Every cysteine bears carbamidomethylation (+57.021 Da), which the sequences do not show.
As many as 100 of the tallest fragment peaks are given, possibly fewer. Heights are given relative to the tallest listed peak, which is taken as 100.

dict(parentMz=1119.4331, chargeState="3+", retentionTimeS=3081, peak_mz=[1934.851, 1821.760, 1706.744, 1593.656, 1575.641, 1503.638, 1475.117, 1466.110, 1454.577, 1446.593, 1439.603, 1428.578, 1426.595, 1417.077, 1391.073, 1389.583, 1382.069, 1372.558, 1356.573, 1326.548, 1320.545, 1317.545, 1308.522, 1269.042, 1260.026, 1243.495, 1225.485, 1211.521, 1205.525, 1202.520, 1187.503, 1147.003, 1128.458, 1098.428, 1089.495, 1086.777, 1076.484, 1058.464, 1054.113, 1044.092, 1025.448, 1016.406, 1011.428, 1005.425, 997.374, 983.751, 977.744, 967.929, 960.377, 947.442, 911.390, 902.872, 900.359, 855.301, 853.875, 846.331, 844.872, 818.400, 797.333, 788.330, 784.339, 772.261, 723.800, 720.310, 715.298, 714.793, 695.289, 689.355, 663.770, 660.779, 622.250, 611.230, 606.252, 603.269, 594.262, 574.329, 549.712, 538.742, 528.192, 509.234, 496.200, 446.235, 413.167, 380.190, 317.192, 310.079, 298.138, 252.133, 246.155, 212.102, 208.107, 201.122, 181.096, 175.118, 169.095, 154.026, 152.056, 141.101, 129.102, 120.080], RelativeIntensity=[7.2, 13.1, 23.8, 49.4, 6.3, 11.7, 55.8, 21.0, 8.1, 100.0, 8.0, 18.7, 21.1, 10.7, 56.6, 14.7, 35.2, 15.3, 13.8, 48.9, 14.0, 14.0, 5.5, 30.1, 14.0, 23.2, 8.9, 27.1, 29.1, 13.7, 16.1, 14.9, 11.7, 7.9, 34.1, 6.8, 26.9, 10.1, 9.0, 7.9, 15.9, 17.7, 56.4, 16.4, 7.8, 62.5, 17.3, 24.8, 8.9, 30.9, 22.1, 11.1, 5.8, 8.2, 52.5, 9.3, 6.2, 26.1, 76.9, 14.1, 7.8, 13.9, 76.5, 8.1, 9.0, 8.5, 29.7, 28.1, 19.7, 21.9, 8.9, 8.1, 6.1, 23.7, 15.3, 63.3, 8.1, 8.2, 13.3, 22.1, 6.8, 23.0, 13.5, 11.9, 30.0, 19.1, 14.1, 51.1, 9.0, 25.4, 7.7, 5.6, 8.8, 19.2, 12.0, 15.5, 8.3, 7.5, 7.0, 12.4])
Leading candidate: GAT[Phospho]PAEDDEDKDIDLFGS[Phospho]DEEEEDKEAAR
Est. probability: 99%
Formula: C130H200N34O66P2 | Theoretical neutral mass: 3355.2814 Da | Error: -1.2 ppm | Explained intensity: 68% | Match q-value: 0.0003 | Order not shown by the fragments: G1-T3, P4-I13, L15-S18
Peak identities: 120.080 Imm-F | 141.101 internal-PA-CO | 169.095 internal-PA | 175.118 y1 | 212.102 b3-H3PO4 | 246.155 y2 | 298.138 internal-PAE | 310.079 b3 | 317.192 y3 | 380.190 b5-H3PO4 | 413.167 internal-PAED | 446.235 y4 | 509.234 b6-H3PO4 | 528.192 internal-PAEDD | 538.742 y9²⁺ | 574.329 y5 | 594.262 y10-H2O²⁺ | 603.269 y10²⁺ | 660.779 y11²⁺ | 689.355 y6 | 695.289 y12-H3PO4²⁺ | 723.800 y13-H3PO4²⁺ | 784.339 b15-H3PO4²⁺ | 797.333 y14-H3PO4²⁺ | 818.400 y7 | 853.875 y15-H3PO4²⁺ | 902.872 y15²⁺ | 911.390 y16-H3PO4²⁺ | 947.442 y8 | 960.377 y16²⁺ | 967.929 y17-H3PO4²⁺ | 1016.406 y26³⁺ | 1025.448 y18-H3PO4²⁺ | 1058.464 y9-H2O | 1076.484 y9 | 1086.777 precursor-H3PO4³⁺ | 1089.495 y19-H3PO4²⁺ | 1147.003 y20-H3PO4²⁺ | 1187.503 y10-H2O | 1205.525 y10 | 1211.521 y21-H3PO4²⁺ | 1269.042 y22-H3PO4²⁺ | 1320.545 y11 | 1326.548 y23-H3PO4²⁺ | 1389.583 y12-H3PO4 | 1391.073 y24-H3PO4²⁺ | 1426.595 y25-H3PO4²⁺ | 1446.593 y13-H3PO4 | 1454.577 b14-H3PO4 | 1475.117 y26-H3PO4²⁺ | 1593.656 y14-H3PO4 | 1706.744 y15-H3PO4 | 1821.760 y16-H3PO4 | 1934.851 y17-H3PO4

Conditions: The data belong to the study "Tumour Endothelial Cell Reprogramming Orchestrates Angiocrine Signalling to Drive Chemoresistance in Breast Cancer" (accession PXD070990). The analysed material came from Mus musculus. The study asks how doxorubicin-induced reprogramming of tumour endothelial cells alters angiocrine signalling and promotes chemoresistance in the MMTV-PyMT mouse breast cancer model. For phosphoproteomics, MMTV-PyMT tumour-derived cancer cells were primed with conditioned media from tumour endothelial cells treated with vehicle or doxorubicin, then treated with vehicle (PBS) or doxorubicin for 45 minutes or 2 days. Sample conditions: strain: MMTV-PyMT tumour-derived cancer cells; material: cultured tumour epithelial cells; time: 2 days; extract: phosphopeptides (TiO2 enrichment). Cleaved with trypsin. Instrument for these spectra: Q Exactive.